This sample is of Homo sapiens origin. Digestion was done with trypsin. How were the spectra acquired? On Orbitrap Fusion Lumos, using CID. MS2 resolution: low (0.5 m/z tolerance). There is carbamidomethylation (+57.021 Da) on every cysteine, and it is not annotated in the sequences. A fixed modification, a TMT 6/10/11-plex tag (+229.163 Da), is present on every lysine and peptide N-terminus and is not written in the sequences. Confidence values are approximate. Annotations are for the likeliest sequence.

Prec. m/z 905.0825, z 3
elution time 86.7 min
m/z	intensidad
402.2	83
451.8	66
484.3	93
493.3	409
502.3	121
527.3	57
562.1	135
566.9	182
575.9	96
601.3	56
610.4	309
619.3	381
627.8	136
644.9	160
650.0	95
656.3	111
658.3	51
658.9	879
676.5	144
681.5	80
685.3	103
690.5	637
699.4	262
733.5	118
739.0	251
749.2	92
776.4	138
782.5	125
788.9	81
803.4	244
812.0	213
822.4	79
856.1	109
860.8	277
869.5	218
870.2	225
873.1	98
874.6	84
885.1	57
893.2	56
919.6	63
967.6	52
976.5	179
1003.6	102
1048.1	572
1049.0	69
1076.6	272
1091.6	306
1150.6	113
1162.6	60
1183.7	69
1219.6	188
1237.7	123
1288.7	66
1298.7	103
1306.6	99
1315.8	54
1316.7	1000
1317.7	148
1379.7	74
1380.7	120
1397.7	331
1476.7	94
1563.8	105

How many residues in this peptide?
Residue count: 20.

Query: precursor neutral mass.
2712.226 Da, from (m/z − 1.00728) × 3.

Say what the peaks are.
1316.7 is y11; 658.9 is y11^2+; 1048.1 is b14^2+; 619.3 is y6; 1397.7 is b9; 610.4 is y10^2+; 1091.6 is y8; 1076.6 is b15^2+; 699.4 is b9^2+ or b14^3+; 739.0 is y12^2+ or b10-H2O^2+; 803.4 is b4; 869.5 is b13^2+; 812.0 is b12^2+; 1219.6 is y10; 976.5 is y7; 1317.7 is y11 13C; 776.4 is b11^2+; 782.5 is y13^2+; 1237.7 is b8; 502.3 is b6^2+; 1150.6 is b7; 656.3 is b3; 856.1 is y14^2+; 1563.8 is y13; 1003.6 is b6; 575.9 is b7^2+; 650.0 is y11-H2O^2+; 1476.7 is y12; 402.2 is b4^2+; 788.9 is b17^3+; 1379.7 is b9-H2O; 451.8 is b5^2+; 527.3 is b2

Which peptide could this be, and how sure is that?
- CHEFVTFSCPGADKGPDTDD (confidence 0.99)